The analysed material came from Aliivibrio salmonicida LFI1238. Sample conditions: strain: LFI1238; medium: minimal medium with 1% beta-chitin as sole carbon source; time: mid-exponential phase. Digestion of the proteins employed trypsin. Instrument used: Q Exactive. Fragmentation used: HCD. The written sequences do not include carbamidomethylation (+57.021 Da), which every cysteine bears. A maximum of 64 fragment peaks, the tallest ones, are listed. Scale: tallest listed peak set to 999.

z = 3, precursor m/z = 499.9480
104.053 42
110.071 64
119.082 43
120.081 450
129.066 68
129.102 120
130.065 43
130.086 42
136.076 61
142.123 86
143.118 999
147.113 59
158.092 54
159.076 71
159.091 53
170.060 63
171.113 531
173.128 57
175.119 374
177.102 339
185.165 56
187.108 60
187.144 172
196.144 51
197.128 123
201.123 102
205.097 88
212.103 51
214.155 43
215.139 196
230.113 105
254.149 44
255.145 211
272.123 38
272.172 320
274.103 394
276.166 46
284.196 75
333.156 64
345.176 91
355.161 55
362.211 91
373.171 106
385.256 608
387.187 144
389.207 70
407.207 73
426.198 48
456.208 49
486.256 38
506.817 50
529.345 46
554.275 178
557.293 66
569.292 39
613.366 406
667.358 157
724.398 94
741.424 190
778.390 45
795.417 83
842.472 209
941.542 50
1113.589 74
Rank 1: AVITGDVTQIDLPR, 99%
Modified residues: none | Chemical formula: C65H112N18O22 | Monoisotopic mass: 1496.8199 Da | Precursor mass error: +1.5 ppm | Bond coverage: 9 of 13 | Protein: PhoH-like protein (VSAL_I0995, B6EIN7) | Residues: 269-282 | Residues whose order the peaks leave open: A1-V2, T4-D6, I10-D11
Fragment assignments:
| m/z | ion |
|---|---|
| 175.119 | y1 |
| 272.172 | y2 |
| 385.256 | y3 |
| 613.366 | y5 |
| 741.424 | y6 |
| 842.472 | y7 |
| 941.542 | y8 |
| 171.113 | b2 |
| 284.196 | b3 |
| 557.293 | b6 |
| 158.092 | y1-NH3 |
| 255.145 | y2-NH3 |
| 724.398 | y6-NH3 |
| 362.211 | y6-H2O++ |
| 143.118 | a2 |
| 159.076 | internal TG |
| 173.128 | internal VT-CO |
| 187.144 | internal IT-CO |
| 197.128 | internal IT-H2O |
| 201.123 | internal VT |
| 212.103 | internal TQ-H2O |
| 215.139 | internal IT |
| 230.113 | internal TQ |
| 272.123 | internal GDV |
| 274.103 | internal TGD |
| 373.171 | internal TGDV |
| 387.187 | internal ITGD |
Probable second peptide in the scan: GFQLFMTR (2+, m/z 500.26): b2 205.097, y2 276.166, b3 333.156, y3 407.207, y4 554.275, y5 667.358, y6 795.417